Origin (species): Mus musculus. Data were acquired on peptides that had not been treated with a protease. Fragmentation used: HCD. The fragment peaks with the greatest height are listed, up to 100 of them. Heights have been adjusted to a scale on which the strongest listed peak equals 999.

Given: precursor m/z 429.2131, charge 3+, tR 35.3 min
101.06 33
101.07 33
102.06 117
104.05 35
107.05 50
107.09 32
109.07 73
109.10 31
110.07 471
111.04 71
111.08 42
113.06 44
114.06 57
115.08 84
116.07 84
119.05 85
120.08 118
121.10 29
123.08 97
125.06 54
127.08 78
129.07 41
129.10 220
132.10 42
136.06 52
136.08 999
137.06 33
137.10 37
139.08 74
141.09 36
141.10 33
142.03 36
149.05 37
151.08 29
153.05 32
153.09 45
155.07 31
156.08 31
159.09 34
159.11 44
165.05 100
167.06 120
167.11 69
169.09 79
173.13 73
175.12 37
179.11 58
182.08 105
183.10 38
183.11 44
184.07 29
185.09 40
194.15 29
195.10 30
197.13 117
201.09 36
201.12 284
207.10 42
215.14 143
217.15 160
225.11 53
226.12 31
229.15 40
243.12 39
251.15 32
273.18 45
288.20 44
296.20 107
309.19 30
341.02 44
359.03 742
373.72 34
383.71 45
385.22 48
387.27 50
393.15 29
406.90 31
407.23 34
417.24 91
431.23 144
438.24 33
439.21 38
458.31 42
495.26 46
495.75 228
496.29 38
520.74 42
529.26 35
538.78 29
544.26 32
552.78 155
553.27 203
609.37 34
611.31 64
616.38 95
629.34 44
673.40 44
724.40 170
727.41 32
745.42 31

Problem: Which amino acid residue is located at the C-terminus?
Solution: Tyrosine, i.e. Y.

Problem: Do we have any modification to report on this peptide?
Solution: Nope.

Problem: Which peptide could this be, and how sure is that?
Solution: DIRPEIHENY
Confidence in the match: firm, 99%
Alternatives: -

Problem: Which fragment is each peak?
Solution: [(102.06, "Imm-E"), (110.07, "Imm-H"), (136.08, "Imm-Y"), (182.08, "y(1)"), (201.12, "a(2)"), (385.22, "b(3)"), (431.23, "b(7)++"), (495.75, "b(8)++"), (496.29, "int(IRPE)"), (520.74, "y(8)-NH3++"), (529.26, "y(8)++"), (544.26, "b(9)-NH3++"), (552.78, "b(9)++"), (611.31, "b(5)"), (724.40, "b(6)")]

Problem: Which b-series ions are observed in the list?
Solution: b3, b5, b6, b7, b8 and b9.

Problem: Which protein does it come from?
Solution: V-type proton ATPase subunit G 1 (Atp6v1g1, Q9CR51), residues 105 to 114.

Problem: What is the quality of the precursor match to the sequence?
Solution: Computed m/z 429.2106, giving +5.9 ppm error.

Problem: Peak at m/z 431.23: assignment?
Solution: m/z: 431.23 | Ion: b(7)++ | Description: the first 7 residues (DIRPEIH), charge 2+